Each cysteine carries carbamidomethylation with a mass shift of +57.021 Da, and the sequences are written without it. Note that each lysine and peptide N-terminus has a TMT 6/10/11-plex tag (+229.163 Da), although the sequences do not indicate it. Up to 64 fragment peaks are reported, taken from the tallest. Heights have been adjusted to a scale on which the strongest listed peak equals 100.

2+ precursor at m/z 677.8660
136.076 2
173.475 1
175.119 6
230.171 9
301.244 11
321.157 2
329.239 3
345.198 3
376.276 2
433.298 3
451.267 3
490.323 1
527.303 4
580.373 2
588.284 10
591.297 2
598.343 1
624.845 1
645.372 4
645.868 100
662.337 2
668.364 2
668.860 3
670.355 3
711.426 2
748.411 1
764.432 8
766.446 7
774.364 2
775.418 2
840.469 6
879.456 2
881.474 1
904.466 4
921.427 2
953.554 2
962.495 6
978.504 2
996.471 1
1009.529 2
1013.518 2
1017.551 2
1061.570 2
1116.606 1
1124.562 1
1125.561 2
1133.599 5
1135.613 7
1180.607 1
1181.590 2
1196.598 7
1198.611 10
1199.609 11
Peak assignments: 136.076 = immonium Y | 175.119 = y1 | 230.171 = cleaved tag | 301.244 = a1 | 321.157 = y2-NH3 | 329.239 = b1 | 451.267 = y3 | 527.303 = b3-CH4SO | 591.297 = b3 | 598.343 = b4-CH4SO | 645.868 = precursor-CH4SO(2+) | 662.337 = b4 | 668.860 = precursor-H2O(2+) | 711.426 = b5-CH4SO | 764.432 = y6 | 775.418 = b5 | 840.469 = b6-CH4SO | 879.456 = y7 | 904.466 = b6 | 953.554 = b7-CH4SO | 962.495 = y8-CH4SO | 1017.551 = b7 | 1180.607 = b8
Peptide matches:
* VM(+15.99)DAIELYR | firm, 99%
Modified residues: oxidation on M2; Mass error: +0.7 ppm; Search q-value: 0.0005; Measured neutral mass: 1353.717 Da; Order not shown by the fragments: none
Likely also present: DQDWFGK [z=2] - 376.276 = y1 | 433.298 = y2 | 588.284 = b3 | 766.446 = y4 | 774.364 = b4 | 881.474 = y5 | 921.427 = b5 | 1009.529 = y6

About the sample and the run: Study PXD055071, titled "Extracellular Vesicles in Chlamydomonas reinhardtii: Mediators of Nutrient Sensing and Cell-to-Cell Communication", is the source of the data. Taxon: Chlamydomonas reinhardtii. Experimental condition: material: extracellular vesicles from culture medium. The digesting enzyme was trypsin. Spectra from Orbitrap Fusion, fragmentation method HCD.